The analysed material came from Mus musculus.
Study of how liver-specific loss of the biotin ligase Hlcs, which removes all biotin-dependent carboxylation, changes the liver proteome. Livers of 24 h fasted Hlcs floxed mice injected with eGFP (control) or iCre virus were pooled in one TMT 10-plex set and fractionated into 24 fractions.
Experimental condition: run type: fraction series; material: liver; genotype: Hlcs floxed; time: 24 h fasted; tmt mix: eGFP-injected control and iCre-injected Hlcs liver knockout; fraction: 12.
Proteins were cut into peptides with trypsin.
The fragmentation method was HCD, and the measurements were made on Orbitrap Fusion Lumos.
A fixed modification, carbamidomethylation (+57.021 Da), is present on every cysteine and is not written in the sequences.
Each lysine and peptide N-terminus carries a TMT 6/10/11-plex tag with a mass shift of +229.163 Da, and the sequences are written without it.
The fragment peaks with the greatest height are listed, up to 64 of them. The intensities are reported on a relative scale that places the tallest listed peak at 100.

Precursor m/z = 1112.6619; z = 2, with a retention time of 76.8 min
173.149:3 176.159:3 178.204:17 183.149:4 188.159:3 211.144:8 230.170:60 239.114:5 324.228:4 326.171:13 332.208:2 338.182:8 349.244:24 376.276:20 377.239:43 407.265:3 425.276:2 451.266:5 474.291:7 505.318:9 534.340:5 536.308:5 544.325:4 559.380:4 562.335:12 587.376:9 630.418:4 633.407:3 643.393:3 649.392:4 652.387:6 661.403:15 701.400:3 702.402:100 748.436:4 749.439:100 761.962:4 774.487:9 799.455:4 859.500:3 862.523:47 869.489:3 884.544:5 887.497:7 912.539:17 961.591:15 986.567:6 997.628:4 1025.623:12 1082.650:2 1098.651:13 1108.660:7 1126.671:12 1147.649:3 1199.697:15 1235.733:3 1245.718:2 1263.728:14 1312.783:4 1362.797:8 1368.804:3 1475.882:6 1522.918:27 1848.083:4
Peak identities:
183.149	PL-CO internal
211.144	PL internal
230.170	cleaved tag
239.114	TH internal
324.228	PLI internal
326.171	PLD internal
338.182	THV internal
349.244	a1
376.276	y1
377.239	b1
425.276	PLIT internal
451.266	ITHV internal
474.291	b2
505.318	y2
536.308	PLDPL internal
559.380	a3
562.335	PLITH internal
587.376	b3
649.392	PLDPLI internal
652.387	y3
661.403	PLITHV internal
702.402	b4
749.439	y4
761.962	y11^2
799.455	b5
862.523	y5
884.544	a6
912.539	b6
961.591	y6
997.628	a7
1025.623	b7
1098.651	y7
1108.660	b8-H2O
1126.671	b8
1199.697	y8
1235.733	a9
1245.718	b9-H2O
1263.728	b9
1312.783	y9
1362.797	b10
1475.882	b11
1522.918	y11
1848.083	y14
Top candidate: FPLDPLITHVLPFEK 99%
Modified residues: only the fixed ones
Elemental formula: C103[13C]8H172N20[15N]2O25
Share of listed intensity explained: 88%
Bonds covered: 14 of 14
Protein's organism: Mus musculus
Neutral mass: 2223.309 Da